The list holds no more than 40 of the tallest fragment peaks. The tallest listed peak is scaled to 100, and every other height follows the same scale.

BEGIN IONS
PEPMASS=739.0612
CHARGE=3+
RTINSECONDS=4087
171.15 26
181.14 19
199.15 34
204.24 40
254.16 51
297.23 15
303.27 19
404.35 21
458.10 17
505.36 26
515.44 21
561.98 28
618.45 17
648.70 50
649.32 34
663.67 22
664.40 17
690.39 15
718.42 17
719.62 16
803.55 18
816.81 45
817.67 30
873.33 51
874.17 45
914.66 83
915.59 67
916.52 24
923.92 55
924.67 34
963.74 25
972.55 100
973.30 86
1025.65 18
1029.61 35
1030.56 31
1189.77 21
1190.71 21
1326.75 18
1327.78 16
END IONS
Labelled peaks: y2 +GK (204.24), y3 +V (303.27), y4 +T (404.35), y5 +T (505.36), y6 +L (618.45), y9 +PAQ (914.66), y9^2 (458.10), y12^2 +HFQ(deam) (664.40), y15^2 +GFT (816.81), y16^2 +L (873.33), y17^2 +T (923.92), y18^2 +P (972.55), b10 (1025.65), y18-H2O^2 (963.74), b3-H2O (254.16)
Proposed peptide: ASLPTLGFTHFQ(deam)PAQLTTVGK - 0.60; ASLPTLGFTHFQPAQ(deam)LTTVGK - 0.30
The peaks do not settle the modification site.
Source protein: Adenylosuccinate lyase (ADSL, P30566); Position in protein: 150-170; Taxon: Homo sapiens; Neutral mass: 2214.162 Da

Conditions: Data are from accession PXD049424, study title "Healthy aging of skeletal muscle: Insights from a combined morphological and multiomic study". The analysed material came from Homo sapiens. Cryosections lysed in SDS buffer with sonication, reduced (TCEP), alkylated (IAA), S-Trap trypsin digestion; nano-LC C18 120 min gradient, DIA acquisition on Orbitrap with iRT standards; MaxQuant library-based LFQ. Recorded for this sample: material: skeletal muscle biopsy; clinical group: healthy (no neuromuscular disorder); extract: whole tissue protein lysate, tryptic digest. Enzyme used for proteolysis: trypsin. Run on Orbitrap Fusion Lumos, fragmented with HCD. Low-resolution MS/MS; allow 0.5 m/z on fragment masses.